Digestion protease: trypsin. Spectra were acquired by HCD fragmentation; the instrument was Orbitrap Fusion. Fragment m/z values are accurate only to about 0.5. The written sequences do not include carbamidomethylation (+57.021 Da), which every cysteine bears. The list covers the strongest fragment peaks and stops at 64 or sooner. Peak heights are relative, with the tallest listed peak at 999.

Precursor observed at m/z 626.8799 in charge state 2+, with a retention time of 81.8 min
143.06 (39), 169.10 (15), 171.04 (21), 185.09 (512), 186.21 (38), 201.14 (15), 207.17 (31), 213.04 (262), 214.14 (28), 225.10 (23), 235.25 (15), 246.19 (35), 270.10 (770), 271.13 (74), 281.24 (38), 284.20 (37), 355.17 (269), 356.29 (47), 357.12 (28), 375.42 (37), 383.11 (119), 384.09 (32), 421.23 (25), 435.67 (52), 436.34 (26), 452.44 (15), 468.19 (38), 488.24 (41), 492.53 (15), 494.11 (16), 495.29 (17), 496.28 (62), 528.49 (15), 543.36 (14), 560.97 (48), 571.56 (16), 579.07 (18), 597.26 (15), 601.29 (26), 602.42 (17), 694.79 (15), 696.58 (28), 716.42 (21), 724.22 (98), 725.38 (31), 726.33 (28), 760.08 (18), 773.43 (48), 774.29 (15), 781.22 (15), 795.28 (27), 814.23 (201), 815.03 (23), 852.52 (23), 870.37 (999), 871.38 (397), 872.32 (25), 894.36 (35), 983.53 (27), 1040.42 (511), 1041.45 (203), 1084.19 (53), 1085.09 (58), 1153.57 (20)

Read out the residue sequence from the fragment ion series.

Precursor m/z 626.8799, charge 2+, neutral mass 1251.745 Da.

y ladder from the C-terminus, baseline water + proton = 19.018:
y2 246.19: +227.17 = a gap that could be A + R, or K/Q + V, or L/I + N
y4 488.24: +242.05 = a gap that could be E + L/I, or K/Q + N
y5 601.29: +113.05 = L/I
y6 716.42: +115.13 = D
y7 773.43: +57.01 = G
y8 870.37: +96.94 = P
y9 983.53: +113.16 = L/I
y10 1040.42: +56.89 = G
y11 1153.57: +113.15 = L/I
From the final y ion to the whole peptide (MH+): 99.18 = V

b ladder, read from the N-terminal end, beginning with a proton (1.007):
b2 213.04: +212.03 = a gap that could be D + P, or L/I + V
b3 270.10: +57.06 = G
b4 383.11: +113.01 = L/I

These steps get as far as VLGLPGDL[242.05 Da][227.17 Da], leaving the gaps open. L = Leu or Ile.

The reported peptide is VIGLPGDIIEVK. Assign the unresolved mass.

- IE: calculated 242.127, observed 242.05
- VK: calculated 227.163, observed 227.17
Peptide mass: 1251.744 Da (calculated).

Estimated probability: 99%
Fragment annotation: 185.09: a2, 213.04: b2, 246.19: y2, 270.10: b3, 355.17: a4, 383.11: b4, 384.09: b4 iso1, 435.67: y8++, 488.24: y4, 601.29: y5, 716.42: y6, 773.43: y7, 774.29: y7 iso1, 852.52: y8-H2O, 870.37: y8, 871.38: y8 iso1, 983.53: y9, 1040.42: y10, 1041.45: y10 iso1, 1153.57: y11